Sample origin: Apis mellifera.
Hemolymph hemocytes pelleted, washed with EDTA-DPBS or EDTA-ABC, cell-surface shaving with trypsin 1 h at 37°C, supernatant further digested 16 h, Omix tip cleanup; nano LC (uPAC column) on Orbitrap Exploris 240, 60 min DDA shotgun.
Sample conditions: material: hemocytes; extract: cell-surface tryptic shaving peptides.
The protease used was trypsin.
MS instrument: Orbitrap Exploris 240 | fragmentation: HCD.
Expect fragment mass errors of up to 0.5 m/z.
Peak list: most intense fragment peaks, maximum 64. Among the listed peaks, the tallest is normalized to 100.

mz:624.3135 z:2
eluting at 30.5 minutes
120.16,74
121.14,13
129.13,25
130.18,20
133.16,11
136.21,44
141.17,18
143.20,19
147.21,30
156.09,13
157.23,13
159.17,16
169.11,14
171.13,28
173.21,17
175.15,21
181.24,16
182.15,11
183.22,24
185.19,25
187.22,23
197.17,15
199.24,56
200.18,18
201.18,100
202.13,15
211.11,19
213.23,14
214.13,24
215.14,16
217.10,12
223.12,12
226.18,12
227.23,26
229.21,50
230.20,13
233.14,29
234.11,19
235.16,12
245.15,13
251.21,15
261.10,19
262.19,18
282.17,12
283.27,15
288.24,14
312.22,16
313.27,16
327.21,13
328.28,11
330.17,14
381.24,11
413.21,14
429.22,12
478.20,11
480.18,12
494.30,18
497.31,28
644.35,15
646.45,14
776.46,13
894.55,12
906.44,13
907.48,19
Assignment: DILPTMVTDDK
Reliability: secure
PTMs: none; Formula: C53H90N12O20S; Theoretical neutral mass: 1246.6115 Da; Precursor mass error: +0.8 ppm; Intensity explained: 20%; Protein match: Signal recognition particle subunit SRP68 (552776, A0A7M7TFY9); Protein's organism: Apis mellifera; Neutral mass: 1246.612 Da; Residues the ladder does not order: D1-I2, P4-V7, T8-D10
Fragment assignments:
  129.13 y1-H2O
  147.21 y1
  201.18 a2
  211.11 b2-H2O
  229.21 b2
  245.15 y2-NH3
  478.20 y4
  906.44 y8